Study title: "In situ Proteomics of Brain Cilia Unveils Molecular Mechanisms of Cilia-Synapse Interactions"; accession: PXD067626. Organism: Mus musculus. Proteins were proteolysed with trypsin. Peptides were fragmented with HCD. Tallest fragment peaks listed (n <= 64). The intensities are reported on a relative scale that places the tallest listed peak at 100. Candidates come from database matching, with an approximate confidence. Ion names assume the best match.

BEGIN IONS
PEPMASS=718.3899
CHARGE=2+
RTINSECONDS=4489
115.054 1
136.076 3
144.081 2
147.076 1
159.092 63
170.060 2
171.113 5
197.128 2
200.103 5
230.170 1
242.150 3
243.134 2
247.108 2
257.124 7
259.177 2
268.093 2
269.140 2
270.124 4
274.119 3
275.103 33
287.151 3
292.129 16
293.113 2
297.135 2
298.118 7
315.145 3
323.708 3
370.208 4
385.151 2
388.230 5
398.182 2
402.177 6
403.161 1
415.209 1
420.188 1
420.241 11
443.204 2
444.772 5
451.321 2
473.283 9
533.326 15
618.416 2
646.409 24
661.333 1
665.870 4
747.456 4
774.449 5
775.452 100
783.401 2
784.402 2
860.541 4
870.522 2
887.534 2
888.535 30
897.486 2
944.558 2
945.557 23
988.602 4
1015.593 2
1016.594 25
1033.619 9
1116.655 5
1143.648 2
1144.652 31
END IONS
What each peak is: 292.129 (y2 +WS) | 420.188 (y3 +Q) | 661.333 (y6 +IGA) | 420.241 (b1 +[TMTpro]-D) | 533.326 (b2 +I) | 646.409 (b3 +L) | 775.452 (b4 +E) | 888.535 (b5 +I) | 945.557 (b6 +G) | 1016.594 (b7 +A) | 1144.652 (b8 +Q) | 274.119 (y2-H2O) | 402.177 (y3-H2O) | 403.161 (y3-NH3) | 870.522 (b5-H2O) | 618.416 (a3) | 747.456 (a4) | 860.541 (a5) | 988.602 (a7) | 1116.655 (a8) | 171.113 (int. IG) | 200.103 (int. AQ) | 242.150 (int. IGA) | 243.134 (int. LE) | 257.124 (int. GAQ) | 287.151 (int. QW-CO) | 315.145 (int. QW) | 370.208 (int. IGAQ) | 443.204 (int. GAQW) | 159.092 (imm(W))
Best match: [TMTpro]-DILEIGAQWS
Confidence: 99%
PTMs: a TMTpro tag on the N-terminus
Calculated monoisotopic mass: 1434.7679 Da
Mass error: -1.9 ppm
Bond coverage: 8 of 9
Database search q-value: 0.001
Species: Mus musculus
Observed mass: 1434.765 Da